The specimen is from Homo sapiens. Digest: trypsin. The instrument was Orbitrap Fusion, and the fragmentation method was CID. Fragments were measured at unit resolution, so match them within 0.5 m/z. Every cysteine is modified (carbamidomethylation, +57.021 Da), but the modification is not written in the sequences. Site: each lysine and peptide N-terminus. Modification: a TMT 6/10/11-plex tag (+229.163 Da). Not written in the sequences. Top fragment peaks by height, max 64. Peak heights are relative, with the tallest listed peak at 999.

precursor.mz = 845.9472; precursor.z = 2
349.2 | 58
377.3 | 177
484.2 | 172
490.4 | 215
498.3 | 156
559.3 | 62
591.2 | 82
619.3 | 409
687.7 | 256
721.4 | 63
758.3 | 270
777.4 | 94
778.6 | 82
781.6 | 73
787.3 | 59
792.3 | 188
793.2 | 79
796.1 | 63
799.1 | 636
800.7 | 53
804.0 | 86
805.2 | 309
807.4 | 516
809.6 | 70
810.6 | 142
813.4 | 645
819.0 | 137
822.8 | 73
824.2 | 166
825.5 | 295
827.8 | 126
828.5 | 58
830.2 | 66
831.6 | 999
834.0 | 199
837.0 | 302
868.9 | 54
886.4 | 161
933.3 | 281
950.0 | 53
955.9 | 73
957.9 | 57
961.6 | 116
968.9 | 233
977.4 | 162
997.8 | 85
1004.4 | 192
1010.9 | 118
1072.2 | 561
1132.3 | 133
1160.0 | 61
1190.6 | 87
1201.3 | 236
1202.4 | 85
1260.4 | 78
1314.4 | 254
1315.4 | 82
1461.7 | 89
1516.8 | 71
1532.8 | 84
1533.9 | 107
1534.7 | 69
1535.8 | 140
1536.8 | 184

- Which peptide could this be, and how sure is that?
  FLEWQAQQQQR (99%)

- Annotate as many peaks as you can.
  349.2 is a1; 377.3 is b1; 490.4 is b2; 559.3 is y4; 591.2 is a3; 619.3 is b3; 758.3 is y6; 777.4 is a4; 787.3 is b4-18; 805.2 is b4; 837.0 is prec-18(2+); 886.4 is y7; 933.3 is b5; 1004.4 is b6; 1072.2 is y8; 1132.3 is b7; 1201.3 is y9; 1202.4 is y9 iso1; 1260.4 is b8; 1314.4 is y10; 1315.4 is y10 iso1; 1516.8 is b10